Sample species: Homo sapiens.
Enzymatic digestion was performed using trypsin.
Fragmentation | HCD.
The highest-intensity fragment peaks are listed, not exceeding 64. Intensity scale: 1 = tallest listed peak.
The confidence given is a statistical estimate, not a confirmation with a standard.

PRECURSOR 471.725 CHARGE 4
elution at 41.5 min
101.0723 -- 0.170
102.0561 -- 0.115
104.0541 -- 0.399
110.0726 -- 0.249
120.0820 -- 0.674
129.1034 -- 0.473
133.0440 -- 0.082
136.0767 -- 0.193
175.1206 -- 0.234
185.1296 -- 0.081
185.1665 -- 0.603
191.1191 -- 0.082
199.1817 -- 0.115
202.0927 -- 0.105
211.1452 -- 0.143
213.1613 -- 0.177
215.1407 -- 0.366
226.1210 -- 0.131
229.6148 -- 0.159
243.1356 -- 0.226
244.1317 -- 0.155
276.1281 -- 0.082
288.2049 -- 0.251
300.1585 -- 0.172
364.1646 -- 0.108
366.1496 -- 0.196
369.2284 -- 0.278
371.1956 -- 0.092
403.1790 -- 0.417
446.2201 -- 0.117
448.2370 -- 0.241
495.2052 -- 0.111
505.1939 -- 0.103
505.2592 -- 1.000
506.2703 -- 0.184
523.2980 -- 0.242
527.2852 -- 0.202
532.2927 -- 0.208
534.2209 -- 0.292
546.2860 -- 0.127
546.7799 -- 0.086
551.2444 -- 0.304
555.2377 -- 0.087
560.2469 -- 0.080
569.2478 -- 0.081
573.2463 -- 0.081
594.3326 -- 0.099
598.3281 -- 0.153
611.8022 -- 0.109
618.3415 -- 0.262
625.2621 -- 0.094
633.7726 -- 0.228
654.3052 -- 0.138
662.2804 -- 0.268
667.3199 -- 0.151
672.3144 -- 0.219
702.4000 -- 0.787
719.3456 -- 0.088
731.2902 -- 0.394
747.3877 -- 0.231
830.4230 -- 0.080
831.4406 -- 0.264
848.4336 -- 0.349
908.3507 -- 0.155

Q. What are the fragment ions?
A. 505.2592 = y4+ | 403.1790 = b3+ | 104.0541 = immonium M | 848.4336 = y7+ | 534.2209 = b4+ | 662.2804 = b5+ | 618.3415 = y5+ | 288.2049 = y2+ | 448.2370 = y3+ | 175.1206 = y1+ | 747.3877 = y6+ | 633.7726 = b10++ | 300.1585 = int(ELG) | 101.0723 = immonium Q | 908.3507 = b7+ | 667.3199 = y11-NH3++ | 546.2860 = y9++ | 102.0561 = immonium E | 611.8022 = y10++ | 202.0927 = b3++ | 625.2621 = b10-NH3++ | 133.0440 = immonium C(cam) | 569.2478 = b9++ | 560.2469 = b9-H2O++ | 830.4230 = y7-H2O+

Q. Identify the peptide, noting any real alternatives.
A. MRDMQMDKTELGC[Carbamidomethyl]LR
Est. probability: 0.99

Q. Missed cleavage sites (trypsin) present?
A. No cut occurred after R2 and K8, so the count is 2.